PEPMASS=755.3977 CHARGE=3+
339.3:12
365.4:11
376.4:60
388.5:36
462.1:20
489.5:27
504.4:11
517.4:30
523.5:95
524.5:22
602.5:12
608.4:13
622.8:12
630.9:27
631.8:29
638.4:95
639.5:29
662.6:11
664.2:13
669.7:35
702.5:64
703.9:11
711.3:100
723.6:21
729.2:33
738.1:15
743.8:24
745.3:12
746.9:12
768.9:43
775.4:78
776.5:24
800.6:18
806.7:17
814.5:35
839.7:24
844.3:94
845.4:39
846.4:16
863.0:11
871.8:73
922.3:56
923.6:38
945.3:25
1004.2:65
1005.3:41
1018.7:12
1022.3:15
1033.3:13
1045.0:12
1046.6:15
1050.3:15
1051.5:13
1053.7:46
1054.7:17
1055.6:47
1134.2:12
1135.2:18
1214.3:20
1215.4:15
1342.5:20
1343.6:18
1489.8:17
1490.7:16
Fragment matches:
y9²⁺ or b4-H2O	711.3
y3	638.4
y2	523.5
b5	844.3
y4	775.4
b12²⁺	871.8
y1	376.4
y5	922.3
b5 isotope	845.4
y7³⁺ or y4²⁺	388.5
y12³⁺	669.7
b4	729.2
y11³⁺	631.8
y3 isotope	639.5
y8²⁺	630.9
b13²⁺	945.3
y4 isotope	776.5
y2 isotope	524.5
b9	1342.5
b9 isotope	1343.6
b10	1489.8
b10 isotope	1490.7
y6	1050.3
y6 isotope	1051.5
b10²⁺	745.3
b4²⁺	365.4
Putative IDs: {"[Acetyl]-SELK[TMT6plex]DC[Carbamidomethyl]PLQFHDFK[TMT6plex]": 0.99}
PTMs: acetylation on the N-terminus, a TMT 6/10/11-plex tag on K4, carbamidomethylation on C6 and a TMT 6/10/11-plex tag on K14 | Formula: C97[13C]8H160N22[15N]2O29S | Mass error: -0.0 ppm | Matched intensity: 55% | Bonds covered: 11 of 13 | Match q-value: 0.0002 | Species: Homo sapiens

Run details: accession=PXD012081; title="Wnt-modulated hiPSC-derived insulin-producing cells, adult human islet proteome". Sampled organism(s): Homo sapiens. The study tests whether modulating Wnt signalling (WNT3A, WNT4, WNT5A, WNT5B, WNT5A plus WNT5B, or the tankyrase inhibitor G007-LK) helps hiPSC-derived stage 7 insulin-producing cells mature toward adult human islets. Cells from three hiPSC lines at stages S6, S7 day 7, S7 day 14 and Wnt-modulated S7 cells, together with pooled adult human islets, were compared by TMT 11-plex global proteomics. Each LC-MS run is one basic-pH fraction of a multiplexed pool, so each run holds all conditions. Sample conditions: run type: fraction series; material: hiPSC-derived pancreatic endocrine cells and adult pancreatic islets (mixed in TMT pool); extract: basic pH reversed-phase peptide fraction. The proteins underwent trypsin digestion. Mass spectrometer Orbitrap Fusion, fragmentation CID. Fragments were measured at unit resolution, so match them within 0.5 m/z.